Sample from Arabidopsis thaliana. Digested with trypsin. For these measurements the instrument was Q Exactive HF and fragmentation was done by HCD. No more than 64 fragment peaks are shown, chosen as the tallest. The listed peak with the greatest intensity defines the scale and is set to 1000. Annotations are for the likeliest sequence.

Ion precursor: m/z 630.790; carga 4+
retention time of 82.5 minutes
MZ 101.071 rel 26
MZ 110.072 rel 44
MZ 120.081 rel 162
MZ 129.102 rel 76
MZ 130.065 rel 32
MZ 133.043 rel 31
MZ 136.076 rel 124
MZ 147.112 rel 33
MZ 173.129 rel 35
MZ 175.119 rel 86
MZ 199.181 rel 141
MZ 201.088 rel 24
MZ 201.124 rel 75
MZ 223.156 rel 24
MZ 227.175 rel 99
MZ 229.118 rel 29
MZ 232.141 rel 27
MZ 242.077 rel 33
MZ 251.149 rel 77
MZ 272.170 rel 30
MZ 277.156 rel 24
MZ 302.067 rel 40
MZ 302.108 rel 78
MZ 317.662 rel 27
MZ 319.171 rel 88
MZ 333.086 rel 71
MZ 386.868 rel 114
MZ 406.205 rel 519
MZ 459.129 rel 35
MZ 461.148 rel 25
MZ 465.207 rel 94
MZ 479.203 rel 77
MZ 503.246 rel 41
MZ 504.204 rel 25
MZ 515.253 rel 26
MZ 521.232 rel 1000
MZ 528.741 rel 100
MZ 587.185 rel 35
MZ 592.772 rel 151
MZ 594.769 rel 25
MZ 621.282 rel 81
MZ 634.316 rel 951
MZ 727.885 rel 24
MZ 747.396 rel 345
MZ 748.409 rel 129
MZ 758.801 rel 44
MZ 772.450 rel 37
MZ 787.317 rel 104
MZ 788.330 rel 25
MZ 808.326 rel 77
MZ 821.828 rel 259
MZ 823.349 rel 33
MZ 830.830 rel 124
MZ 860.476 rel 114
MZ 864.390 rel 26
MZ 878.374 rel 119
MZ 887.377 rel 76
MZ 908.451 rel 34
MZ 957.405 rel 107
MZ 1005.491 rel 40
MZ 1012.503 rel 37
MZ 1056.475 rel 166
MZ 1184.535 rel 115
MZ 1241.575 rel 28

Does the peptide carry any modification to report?
Yes, it is modified: carbamidomethylation on C6 and carbamidomethylation on C11.

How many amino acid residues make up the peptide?
Number of residues: 22.

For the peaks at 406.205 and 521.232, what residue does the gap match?
That is a gap of 115.027, so it matches aspartate (D) (residue mass 115.027).

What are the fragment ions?
  175.12 y1
  232.14 y2
  319.17 y3
  406.21 y4
  521.23 y5
  634.32 y6
  317.66 y6^2
  747.40 y7
  860.48 y8
  251.15 b2
  957.41 b7
  479.20 b7^2
  1056.48 b8
  528.74 b8^2
  1184.54 b9
  592.77 b9^2
  1241.58 b10
  621.28 b10^2
  758.80 b12^2
  787.32 b13^2
  830.83 b14^2
  887.38 b15^2
  504.20 y5-NH3
  821.83 b14-H2O^2
  878.37 b15-H2O^2
  223.16 a2
  173.13 SL-CO internal
  199.18 LL-CO internal
  201.12 SL internal
  227.18 LL internal
  229.12 LD internal
  333.09 GC(cam)D internal
  461.15 QGC(cam)D internal
  101.07 immonium Q
  110.07 immonium H
  120.08 immonium F
  133.04 immonium C(cam)

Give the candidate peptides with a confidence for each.
LHFHDC(cam)FVQGC(cam)DGSLLLDSSGR, 99%

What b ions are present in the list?
b2, b7, b8, b9, b10, b12, b13, b14 and b15.

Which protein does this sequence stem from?
Peroxidase 49 (PER49, O23237), residues 67 to 88; the same sequence is also encoded elsewhere (other genes: 2).

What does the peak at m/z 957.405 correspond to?
The peak at m/z 957.405 comes from b7, that is, the first 7 residues (LHFHDCF), charge 1+.